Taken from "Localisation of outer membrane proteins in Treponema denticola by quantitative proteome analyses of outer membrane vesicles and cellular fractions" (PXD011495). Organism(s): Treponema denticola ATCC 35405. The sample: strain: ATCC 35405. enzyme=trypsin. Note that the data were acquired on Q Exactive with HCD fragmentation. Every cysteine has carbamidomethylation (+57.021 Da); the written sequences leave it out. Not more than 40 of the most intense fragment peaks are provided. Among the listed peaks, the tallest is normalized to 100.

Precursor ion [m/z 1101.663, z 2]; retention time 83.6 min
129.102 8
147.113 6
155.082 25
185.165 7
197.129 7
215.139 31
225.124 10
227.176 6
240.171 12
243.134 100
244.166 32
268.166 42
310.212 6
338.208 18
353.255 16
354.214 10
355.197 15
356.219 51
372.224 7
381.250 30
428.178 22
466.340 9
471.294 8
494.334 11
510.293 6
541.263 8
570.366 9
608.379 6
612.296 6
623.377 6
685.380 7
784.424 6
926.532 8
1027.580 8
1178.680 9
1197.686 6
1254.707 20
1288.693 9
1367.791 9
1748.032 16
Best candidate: ELLVPGILLGGLTGALDVVQPK (prob. 0.99)
Theoretical neutral mass: 2201.3035 Da | Explained intensity: 79% | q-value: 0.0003 | Measured neutral mass: 2201.311 Da | Stretches of unproven order: E1-L2, P5-L8, G11-L12, G14-D17
Assignments:
129.102 8 y1-H2O
147.113 6 y1
155.082 25 PG internal
185.165 7 n/a
197.129 7 VP internal
215.139 31 a2
225.124 10 b2-H2O
227.176 6 LL internal
240.171 12 n/a
243.134 100 b2
244.166 32 y2
268.166 42 PGI internal
310.212 6 LVP internal
338.208 18 b3-H2O
353.255 16 n/a
354.214 10 y3-H2O
355.197 15 y3-NH3
356.219 51 b3
372.224 7 y3
381.250 30 PGIL internal
428.178 22 n/a
466.340 9 n/a
471.294 8 y4
494.334 11 PGILL internal
510.293 6 n/a
541.263 8 n/a
570.366 9 y5
608.379 6 n/a
612.296 6 n/a
623.377 6 n/a
685.380 7 n/a
784.424 6 n/a
926.532 8 y9
1027.580 8 y10
1178.680 9 n/a
1197.686 6 y12
1254.707 20 y13
1288.693 9 n/a
1367.791 9 y14
1748.032 16 y18